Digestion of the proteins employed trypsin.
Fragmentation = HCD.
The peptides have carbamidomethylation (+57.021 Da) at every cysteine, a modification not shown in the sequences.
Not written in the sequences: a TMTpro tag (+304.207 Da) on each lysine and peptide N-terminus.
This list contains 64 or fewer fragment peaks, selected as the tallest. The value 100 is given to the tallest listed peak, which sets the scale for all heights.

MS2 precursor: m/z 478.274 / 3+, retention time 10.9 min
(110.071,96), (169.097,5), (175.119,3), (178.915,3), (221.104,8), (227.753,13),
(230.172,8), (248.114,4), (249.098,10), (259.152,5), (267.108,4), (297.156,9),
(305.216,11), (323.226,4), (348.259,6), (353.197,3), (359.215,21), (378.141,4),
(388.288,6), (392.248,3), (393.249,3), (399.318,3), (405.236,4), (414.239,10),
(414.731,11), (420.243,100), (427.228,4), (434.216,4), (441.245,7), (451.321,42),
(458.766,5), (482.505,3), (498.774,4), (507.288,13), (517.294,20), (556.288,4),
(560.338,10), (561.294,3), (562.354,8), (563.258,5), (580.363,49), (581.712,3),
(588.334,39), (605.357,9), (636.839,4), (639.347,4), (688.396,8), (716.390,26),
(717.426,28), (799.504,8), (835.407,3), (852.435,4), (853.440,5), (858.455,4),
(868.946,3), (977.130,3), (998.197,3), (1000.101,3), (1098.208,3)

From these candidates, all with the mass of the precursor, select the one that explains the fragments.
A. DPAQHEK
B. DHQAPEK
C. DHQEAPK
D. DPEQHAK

A. Matched b and y ion counts: 12 for A, 6 for B, 3 for C and 5 for D.

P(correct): 99%
Ions assigned:
| m/z | ion |
|---|---|
| 110.071 | immonium H |
| 169.097 | int. PA |
| 249.098 | int. HE-H2O |
| 267.108 | int. HE |
| 297.156 | int. PAQ |
| 305.216 | whole tag |
| 359.215 | y3++ |
| 392.248 | a1+ |
| 414.239 | y4-H2O++ |
| 414.731 | y4-NH3++ |
| 420.243 | b1+ |
| 427.228 | b5++ |
| 434.216 | int. PAQH |
| 451.321 | y1+ |
| 458.766 | y5++ |
| 498.774 | y6-NH3++ |
| 507.288 | y6++ |
| 517.294 | b2+ |
| 560.338 | a3+ |
| 562.354 | y2-H2O+ |
| 563.258 | int. PAQHE |
| 580.363 | y2+ |
| 588.334 | b3+ |
| 688.396 | a4+ |
| 716.390 | b4+ |
| 717.426 | y3+ |
| 853.440 | b5+ |